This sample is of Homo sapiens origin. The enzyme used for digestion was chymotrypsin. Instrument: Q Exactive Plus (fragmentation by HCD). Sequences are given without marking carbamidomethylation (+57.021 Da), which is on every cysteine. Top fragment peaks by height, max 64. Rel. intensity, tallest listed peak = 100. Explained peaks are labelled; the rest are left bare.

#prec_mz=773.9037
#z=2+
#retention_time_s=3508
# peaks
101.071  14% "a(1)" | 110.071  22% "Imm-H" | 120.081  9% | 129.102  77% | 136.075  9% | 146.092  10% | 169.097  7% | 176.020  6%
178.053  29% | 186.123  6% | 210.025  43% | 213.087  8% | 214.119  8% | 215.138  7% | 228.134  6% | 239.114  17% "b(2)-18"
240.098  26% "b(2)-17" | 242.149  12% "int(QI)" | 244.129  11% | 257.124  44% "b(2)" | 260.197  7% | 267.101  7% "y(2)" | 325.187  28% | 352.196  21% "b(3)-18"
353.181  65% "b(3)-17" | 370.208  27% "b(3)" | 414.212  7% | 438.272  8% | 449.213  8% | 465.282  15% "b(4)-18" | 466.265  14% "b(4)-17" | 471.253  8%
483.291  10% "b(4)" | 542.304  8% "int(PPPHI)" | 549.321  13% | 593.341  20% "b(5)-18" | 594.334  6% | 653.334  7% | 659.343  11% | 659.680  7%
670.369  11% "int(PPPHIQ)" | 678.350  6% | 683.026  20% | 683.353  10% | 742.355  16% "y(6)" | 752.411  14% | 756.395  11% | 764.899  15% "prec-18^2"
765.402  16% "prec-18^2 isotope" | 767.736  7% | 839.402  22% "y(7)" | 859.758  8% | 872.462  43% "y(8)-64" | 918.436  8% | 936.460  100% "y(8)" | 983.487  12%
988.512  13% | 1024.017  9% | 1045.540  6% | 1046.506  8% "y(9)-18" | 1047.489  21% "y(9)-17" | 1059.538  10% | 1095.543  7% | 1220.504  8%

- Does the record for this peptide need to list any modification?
  Yes, record oxidation on M13.

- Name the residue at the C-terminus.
  It is methionine (M).

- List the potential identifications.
  QQIIQPPPHIQTM[+15.9949]
Estimated confidence: fairly confident
Could also be: QQIIQPPPH[+15.9949]IQTM (doubtful)
Positional isomers that this scan does not fully resolve.

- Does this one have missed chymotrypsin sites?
  Count: 0.

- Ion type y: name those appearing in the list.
  y2, y6, y7 and y8.

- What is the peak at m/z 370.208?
  The annotation at m/z 370.208 is b(3), which stands for the first 3 residues (QQI), charge 1+.

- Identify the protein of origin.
  YLP motif-containing protein 1 (YLPM1, P49750), residues 420 to 432.